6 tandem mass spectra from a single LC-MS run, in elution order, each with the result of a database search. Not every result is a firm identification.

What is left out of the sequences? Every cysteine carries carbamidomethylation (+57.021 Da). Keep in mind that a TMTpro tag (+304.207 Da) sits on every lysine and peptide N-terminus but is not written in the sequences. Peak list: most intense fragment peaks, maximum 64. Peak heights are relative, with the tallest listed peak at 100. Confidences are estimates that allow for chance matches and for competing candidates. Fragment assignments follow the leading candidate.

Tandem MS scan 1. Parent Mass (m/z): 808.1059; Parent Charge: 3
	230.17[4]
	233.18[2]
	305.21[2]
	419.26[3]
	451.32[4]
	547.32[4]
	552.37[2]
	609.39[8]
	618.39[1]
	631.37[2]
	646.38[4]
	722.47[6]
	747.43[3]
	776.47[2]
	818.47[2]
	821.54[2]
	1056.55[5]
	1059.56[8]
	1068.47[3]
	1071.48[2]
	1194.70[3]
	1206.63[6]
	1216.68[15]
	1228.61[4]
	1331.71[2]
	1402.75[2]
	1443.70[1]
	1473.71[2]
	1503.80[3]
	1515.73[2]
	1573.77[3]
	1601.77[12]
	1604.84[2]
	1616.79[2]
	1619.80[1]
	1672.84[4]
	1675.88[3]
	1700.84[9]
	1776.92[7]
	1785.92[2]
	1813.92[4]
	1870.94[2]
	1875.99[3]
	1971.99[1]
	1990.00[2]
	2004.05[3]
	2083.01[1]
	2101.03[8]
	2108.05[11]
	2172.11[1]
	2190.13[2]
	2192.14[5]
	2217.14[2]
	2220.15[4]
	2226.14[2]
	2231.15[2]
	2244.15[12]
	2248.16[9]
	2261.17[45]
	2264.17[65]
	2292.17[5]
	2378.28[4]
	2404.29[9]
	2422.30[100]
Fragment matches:
451.32,y1
552.37,y2
609.39,y3
722.47,y4
821.54,y5
1194.70,y9
1331.71,y10
1402.75,y11
1503.80,y12
1604.84,y13
1675.88,y14
1776.92,y15
1875.99,y16
2004.05,y17
419.26,b1
547.32,b2
646.38,b3
747.43,b4
818.47,b5
1228.61,b9
1473.71,b12
1601.77,b13
1700.84,b14
1813.92,b15
1870.94,b16
1971.99,b17
618.39,a3
1573.77,a13
1672.84,a14
1785.92,a15
2422.30,precursor
305.21,whole tag
Top candidate: NQVTATTADGSTQVIGTK with a sodium ion in place of a proton (+21.982 Da) (unlocalised)
Estimated confidence: probable
Next best: nothing close
Neutral mass: 2421.296 Da

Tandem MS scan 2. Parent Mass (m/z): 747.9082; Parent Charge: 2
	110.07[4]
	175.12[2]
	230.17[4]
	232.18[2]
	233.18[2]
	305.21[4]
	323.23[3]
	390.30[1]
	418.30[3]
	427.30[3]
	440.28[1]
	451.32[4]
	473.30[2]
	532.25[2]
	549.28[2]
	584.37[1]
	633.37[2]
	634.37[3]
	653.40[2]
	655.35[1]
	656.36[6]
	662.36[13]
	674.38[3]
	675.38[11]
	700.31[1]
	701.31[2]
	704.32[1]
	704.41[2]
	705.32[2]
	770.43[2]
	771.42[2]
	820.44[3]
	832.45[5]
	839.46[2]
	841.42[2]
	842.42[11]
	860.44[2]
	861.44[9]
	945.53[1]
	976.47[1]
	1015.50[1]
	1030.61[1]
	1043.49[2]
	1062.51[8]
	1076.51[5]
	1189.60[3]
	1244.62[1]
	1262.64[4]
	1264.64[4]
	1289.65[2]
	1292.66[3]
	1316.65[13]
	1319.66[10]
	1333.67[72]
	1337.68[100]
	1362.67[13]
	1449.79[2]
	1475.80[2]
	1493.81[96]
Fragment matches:
451.32,y1
653.40,y3
861.44,y5
976.47,y6
418.30,b1
634.37,b3
842.42,b5
390.30,a1
305.21,whole tag
Top candidate: LTDADAMK plus a sodium ion in place of a proton (+21.982 Da), site not determined
Estimated confidence: uncertain
Next best: nothing close
Neutral mass: 1493.802 Da

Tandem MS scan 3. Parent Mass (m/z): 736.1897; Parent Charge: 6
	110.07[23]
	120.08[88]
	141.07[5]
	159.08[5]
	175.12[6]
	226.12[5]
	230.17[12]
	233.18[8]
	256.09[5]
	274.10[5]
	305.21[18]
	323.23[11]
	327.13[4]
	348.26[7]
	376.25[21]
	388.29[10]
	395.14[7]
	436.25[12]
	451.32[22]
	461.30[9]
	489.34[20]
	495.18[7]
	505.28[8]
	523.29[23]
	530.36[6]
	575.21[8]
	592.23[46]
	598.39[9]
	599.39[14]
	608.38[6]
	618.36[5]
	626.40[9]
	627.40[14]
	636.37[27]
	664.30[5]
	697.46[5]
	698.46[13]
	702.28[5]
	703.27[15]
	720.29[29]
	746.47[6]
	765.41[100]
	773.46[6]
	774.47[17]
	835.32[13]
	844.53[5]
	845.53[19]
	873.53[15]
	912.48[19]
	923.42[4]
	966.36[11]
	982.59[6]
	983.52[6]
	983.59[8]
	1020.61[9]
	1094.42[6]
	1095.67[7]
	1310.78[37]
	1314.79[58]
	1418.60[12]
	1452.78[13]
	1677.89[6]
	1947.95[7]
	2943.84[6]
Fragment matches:
175.12,y1
495.18,y3
592.23,y4
720.29,y5
835.32,y6
966.36,y7
1094.42,y8
1418.60,y12
1947.95,y14
436.25,b1
523.29,b2
636.37,b3
765.41,b4
912.48,b5
983.52,b6
575.21,y4-NH3
703.27,y5-NH3
505.28,b2-H2O
618.36,b3-H2O
608.38,a3
141.07,internal TG-H2O
159.08,internal TG
226.12,internal QP
256.09,internal TGD-H2O
274.10,internal TGD
327.13,internal PN(deam)GG
530.36,internal PK
110.07,imm(H)
120.08,imm(F)
305.21,whole tag
Top candidate: MSLEFATGDGTQPN(deam)GGLSHTGTPKPAGVQMDQPCCR
Estimated confidence: probable
Next best: nothing close
Neutral mass: 4411.095 Da

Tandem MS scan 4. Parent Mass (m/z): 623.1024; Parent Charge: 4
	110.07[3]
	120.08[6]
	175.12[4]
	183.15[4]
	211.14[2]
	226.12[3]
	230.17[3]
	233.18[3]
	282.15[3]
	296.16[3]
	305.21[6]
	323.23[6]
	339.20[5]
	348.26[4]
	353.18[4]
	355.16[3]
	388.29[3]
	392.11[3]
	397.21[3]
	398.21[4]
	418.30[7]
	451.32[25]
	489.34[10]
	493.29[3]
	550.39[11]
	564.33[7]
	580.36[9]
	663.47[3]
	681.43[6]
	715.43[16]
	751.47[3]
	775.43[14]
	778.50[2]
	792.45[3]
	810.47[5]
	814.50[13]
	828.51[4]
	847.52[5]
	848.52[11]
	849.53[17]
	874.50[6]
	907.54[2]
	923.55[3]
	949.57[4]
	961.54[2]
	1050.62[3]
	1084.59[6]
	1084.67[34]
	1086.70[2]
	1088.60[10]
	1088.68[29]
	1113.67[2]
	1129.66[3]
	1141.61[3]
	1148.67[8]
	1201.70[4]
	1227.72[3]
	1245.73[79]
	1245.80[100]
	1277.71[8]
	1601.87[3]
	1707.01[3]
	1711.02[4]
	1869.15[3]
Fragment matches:
451.32,y1
681.43,y3
810.47,y4
923.55,y5
1277.71,y8
493.29,b2
564.33,b3
775.43,b6
874.50,b7
120.08,imm(F)
305.21,whole tag
Top candidate: TSAPGGVPLQPQELEFT(-h2o)K
Estimated confidence: outside chance
Next best: nothing close
Neutral mass: 2488.380 Da

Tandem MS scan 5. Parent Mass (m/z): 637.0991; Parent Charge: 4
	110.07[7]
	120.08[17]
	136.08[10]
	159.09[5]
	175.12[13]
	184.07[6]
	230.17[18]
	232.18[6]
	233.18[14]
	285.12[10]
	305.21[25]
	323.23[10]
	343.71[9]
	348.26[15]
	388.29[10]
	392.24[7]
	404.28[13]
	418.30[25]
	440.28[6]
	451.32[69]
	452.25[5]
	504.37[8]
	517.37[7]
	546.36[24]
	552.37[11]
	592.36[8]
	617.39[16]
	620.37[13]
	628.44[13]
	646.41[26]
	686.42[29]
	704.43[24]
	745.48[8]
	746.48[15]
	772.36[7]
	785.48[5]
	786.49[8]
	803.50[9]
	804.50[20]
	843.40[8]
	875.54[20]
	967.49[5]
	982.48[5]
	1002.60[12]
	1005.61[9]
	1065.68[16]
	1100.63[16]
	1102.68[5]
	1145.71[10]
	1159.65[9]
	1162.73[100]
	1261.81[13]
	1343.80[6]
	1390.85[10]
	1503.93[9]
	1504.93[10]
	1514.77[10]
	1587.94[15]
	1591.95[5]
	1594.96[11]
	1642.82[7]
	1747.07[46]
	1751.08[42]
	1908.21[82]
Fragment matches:
451.32,y1
804.50,y4
418.30,b1
592.36,b3
1514.77,b11
1642.82,b12
120.08,imm(F)
305.21,whole tag
Top candidate: LSSIEEGPLFDQVPQQK with a sodium ion in place of a proton (+21.982 Da); the site is not settled
Estimated confidence: uncertain
Next best: nothing close
Neutral mass: 2544.367 Da

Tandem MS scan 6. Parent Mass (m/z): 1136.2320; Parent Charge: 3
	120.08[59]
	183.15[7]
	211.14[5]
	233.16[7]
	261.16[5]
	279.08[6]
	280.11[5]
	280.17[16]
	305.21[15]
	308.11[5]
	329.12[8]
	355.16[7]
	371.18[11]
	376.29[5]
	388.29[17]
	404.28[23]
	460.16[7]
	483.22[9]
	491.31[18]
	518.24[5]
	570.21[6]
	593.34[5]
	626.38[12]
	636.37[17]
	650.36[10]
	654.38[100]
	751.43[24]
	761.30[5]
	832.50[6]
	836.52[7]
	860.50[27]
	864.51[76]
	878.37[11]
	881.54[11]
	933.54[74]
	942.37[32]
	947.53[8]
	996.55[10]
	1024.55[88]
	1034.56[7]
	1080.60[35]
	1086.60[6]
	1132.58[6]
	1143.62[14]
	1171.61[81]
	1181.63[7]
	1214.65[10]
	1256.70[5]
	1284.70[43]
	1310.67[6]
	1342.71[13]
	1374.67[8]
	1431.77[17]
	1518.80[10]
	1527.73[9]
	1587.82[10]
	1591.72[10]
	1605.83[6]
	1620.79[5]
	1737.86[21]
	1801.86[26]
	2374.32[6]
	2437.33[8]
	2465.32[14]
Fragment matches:
329.12,y2
460.16,y3
942.37,y7
1374.67,y8
1591.72,y10
1801.86,y12
404.28,b1
491.31,b2
654.38,b3
751.43,b4
864.51,b5
1024.55,b6
1171.61,b7
1284.70,b8
1431.77,b9
1518.80,b10
1605.83,b11
2465.32,b16
570.21,y4-H2O
878.37,y7-CH4SO
1310.67,y8-CH4SO
1527.73,y10-CH4SO
1737.86,y12-CH4SO
636.37,b3-H2O
1587.82,b11-H2O
376.29,a1
626.38,a3
836.52,a5
996.55,a6
1143.62,a7
1256.70,a8
2437.33,a16
183.15,internal PL-CO
211.14,internal PL
233.16,internal FI-CO
261.16,internal FI
279.08,internal MM(ox)
280.11,internal CF-CO
308.11,internal CF
355.16,internal PEQ
371.18,internal PLC
483.22,internal PEQQ
518.24,internal PLCF
593.34,internal CK
650.36,internal GCK
761.30,internal PEQQMM(ox)
860.50,internal PLGCK
120.08,imm(F)
305.21,whole tag
Top candidate: VSYPLCFIFSSPLGCKPEQQMM(ox)Y
Estimated confidence: probable
Next best: VSYPLCFIFSSPLGCKPEQQM(ox)MY [outside chance]
The doubt is over which residue is modified.
Neutral mass: 3405.674 Da

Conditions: Sampled organism(s): Rattus norvegicus. The enzyme used for digestion was trypsin. Acquisition instrument: Q Exactive HF.